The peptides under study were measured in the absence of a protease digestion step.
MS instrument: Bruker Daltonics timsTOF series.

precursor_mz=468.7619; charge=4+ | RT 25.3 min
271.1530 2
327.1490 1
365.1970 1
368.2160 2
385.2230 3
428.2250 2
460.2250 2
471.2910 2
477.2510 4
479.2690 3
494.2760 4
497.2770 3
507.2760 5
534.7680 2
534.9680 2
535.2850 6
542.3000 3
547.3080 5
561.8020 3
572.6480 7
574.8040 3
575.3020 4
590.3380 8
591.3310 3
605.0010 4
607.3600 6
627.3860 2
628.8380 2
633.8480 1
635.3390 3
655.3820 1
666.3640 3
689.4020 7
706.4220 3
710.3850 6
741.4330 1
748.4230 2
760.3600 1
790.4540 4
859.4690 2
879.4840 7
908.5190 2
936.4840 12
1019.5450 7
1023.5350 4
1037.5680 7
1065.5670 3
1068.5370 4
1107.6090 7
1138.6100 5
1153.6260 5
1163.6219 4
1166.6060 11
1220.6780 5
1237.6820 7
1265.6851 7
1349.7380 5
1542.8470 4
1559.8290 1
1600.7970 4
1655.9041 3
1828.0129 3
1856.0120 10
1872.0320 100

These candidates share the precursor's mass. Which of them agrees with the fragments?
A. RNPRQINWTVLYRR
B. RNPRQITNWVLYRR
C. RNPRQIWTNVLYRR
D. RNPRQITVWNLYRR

A
A count of matched b and y ions gives 13 for A, 10 for B, 10 for C and 8 for D.

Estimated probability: 99%
Fragment assignments:
y3	494.2760
y4	607.3600
y5	706.4220
y7++	497.2770
y8	1107.6090
y9	1220.6780
y13+++	572.6480
b2	271.1530
b3	368.2160
b7	879.4840
b8	1065.5670
b9	1166.6060
b10	1265.6851
y3-NH3	477.2510
y4-NH3	590.3380
y5-NH3	689.4020
y6-NH3	790.4540
y10-NH3++	666.3640
b4-NH3	507.2760
b5-NH3	635.3390
b6-NH3	748.4230
b9-H2O++	574.8040
b9-NH3++	575.3020
a8	1037.5680
a9	1138.6100
a10	1237.6820
p	1872.0320
y4-NH3 M+1	591.3310